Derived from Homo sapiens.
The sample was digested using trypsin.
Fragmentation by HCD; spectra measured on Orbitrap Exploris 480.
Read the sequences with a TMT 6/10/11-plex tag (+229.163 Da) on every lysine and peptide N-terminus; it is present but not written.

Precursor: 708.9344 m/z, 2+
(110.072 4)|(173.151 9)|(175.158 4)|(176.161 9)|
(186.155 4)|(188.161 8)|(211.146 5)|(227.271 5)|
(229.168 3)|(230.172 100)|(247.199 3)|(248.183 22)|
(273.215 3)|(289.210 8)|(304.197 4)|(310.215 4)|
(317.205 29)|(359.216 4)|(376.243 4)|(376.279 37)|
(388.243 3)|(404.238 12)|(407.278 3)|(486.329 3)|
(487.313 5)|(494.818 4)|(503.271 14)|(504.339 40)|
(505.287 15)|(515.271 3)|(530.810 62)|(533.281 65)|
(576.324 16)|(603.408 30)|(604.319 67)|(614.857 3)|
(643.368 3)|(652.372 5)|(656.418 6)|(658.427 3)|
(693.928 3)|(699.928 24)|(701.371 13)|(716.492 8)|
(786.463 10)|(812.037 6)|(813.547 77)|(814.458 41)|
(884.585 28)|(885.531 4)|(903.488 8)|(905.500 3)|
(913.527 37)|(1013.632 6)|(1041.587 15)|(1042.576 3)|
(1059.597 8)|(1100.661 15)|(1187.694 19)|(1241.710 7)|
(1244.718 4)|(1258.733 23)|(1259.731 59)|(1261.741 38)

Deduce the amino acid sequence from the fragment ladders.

The neutral mass is 1415.854 Da for the 2+ precursor at m/z 708.9344.

y ladder (C-terminus first), start = water + proton (19.018):
y1 376.279: +357.261 = K(+229.16)
y2 504.339: +128.060 = Q
y3 603.408: +99.069 = V
y4 716.492: +113.084 = L/I
y5 813.547: +97.055 = P
y6 884.585: +71.038 = A
y7 1013.632: +129.047 = E
y8 1100.661: +87.029 = S
Subtracting the last y ion from MH+: 316.20 = S with the terminal +229.16

The b series goes from the N-terminus, and its starting value is a proton (1.007):
b1 317.205: +316.198 = S with the terminal +229.16
b2 404.238: +87.033 = S
b3 533.281: +129.043 = E
b4 604.319: +71.038 = A
b5 701.371: +97.052 = P
b6 814.458: +113.087 = L/I
b7 913.527: +99.069 = V
b8 1041.587: +128.060 = Q
Taking water and the last b ion from MH+ leaves 357.26 = K(+229.16)

Calculated mass 1415.839 Da; matched peptide SSEAPLVQK. These steps cannot tell L from I.

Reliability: 0.99
Matched peaks:
376.279	y1
504.339	y2
603.408	y3
716.492	y4
813.547	y5
407.278	y5++
884.585	y6
1013.632	y7
1100.661	y8
317.205	b1
404.238	b2
533.281	b3
604.319	b4
701.371	b5
814.458	b6
913.527	b7
1041.587	b8
486.329	y2-H2O
487.313	y2-NH3
515.271	b3-H2O
289.210	a1
376.243	a2
505.287	a3
576.324	a4
786.463	a6
885.531	a7
699.928	prec-H2O++
211.146	int PL
310.215	int PLV
230.172	intact tag